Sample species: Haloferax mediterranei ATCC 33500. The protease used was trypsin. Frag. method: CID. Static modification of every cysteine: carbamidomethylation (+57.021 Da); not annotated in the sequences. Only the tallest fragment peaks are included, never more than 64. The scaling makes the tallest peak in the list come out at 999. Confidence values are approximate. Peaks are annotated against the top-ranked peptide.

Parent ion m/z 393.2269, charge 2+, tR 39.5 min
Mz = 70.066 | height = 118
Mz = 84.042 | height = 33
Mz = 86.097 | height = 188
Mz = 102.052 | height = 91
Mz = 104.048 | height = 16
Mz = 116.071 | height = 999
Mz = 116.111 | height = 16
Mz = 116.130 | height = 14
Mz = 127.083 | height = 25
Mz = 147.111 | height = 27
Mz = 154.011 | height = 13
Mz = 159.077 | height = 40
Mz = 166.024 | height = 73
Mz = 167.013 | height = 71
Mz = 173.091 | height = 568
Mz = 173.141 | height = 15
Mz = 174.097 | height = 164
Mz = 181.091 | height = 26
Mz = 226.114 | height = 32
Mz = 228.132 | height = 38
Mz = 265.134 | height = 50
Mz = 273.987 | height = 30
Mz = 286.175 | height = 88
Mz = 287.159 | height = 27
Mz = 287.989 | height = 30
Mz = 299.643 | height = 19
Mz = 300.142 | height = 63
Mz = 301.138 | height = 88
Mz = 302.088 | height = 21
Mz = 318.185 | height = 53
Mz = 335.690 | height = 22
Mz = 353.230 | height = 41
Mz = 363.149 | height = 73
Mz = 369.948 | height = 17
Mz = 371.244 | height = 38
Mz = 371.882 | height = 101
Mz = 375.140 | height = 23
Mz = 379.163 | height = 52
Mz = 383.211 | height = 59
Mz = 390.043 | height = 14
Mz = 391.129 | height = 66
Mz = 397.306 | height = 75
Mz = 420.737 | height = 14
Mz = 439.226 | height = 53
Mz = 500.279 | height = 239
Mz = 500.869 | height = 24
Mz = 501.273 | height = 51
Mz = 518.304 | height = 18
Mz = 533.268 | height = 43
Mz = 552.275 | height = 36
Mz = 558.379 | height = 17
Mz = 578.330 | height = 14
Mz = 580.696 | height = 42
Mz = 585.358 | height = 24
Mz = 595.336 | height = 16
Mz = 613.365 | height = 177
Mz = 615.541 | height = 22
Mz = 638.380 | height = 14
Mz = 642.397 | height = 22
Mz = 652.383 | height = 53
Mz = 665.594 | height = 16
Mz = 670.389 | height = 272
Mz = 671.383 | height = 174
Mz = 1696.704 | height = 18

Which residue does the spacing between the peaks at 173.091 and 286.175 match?
Delta = 113.084; match: leucine or isoleucine (L/I) (residue mass 113.084).

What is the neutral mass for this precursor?
784.439 Da = 2 × (m/z − 1.00728).

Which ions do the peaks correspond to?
{"116.07": "y_1 +P", "173.09": "y_2 +G", "286.18": "y_3 +L", "371.24": "b_3 +RLT", "500.28": "b_4 +E", "613.37": "b_5 +L", "670.39": "b_6 +G", "353.23": "b_3-H2O", "652.38": "b_6-H2O", "70.07": "P immonium", "86.10": "L/I immonium"}

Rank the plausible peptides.
- RLTELGP (confidence 95%)

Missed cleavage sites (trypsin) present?
The enzyme failed to cut after R1, giving a count of 1.

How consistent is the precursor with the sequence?
The theoretical m/z is 393.2294, which gives an error of -6.4 ppm.